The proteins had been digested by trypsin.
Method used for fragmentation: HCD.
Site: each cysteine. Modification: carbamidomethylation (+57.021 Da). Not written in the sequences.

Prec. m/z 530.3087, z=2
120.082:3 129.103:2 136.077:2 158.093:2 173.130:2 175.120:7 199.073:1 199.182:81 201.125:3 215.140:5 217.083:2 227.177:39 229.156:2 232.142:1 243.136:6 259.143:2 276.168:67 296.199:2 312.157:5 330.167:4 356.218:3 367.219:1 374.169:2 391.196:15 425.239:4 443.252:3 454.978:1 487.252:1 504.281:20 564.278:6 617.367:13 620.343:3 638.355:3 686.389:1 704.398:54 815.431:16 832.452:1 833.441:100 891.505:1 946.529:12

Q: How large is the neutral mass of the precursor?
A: 1058.603 Da, found by subtracting 1.00728 from the m/z and multiplying the difference by 2.

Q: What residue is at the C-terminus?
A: Arginine (R)

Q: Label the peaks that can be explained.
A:
175.120,y1 +R
276.168,y2 +T
391.196,y3 +D
504.281,y4 +L
617.367,y5 +L
704.398,y6 +S
833.441,y7 +Q(deam)
946.529,y8 +L
227.177,b2 +LL
356.218,b3 +Q(deam)
443.252,b4 +S
158.093,y1-NH3
259.143,y2-NH3
374.169,y3-NH3
487.252,y4-NH3
686.389,y6-H2O
815.431,y7-H2O
425.239,b4-H2O
199.182,a2
173.130,internal-SL-CO
199.073,internal-Q(deam)S-H2O
201.125,internal-SL
215.140,internal-LQ(deam)-CO
217.083,internal-Q(deam)S
243.136,internal-LQ(deam)
312.157,internal-LQ(deam)S-H2O
330.167,internal-LQ(deam)S

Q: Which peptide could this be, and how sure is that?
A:
  LLQ(deam)SLLDTR: 0.99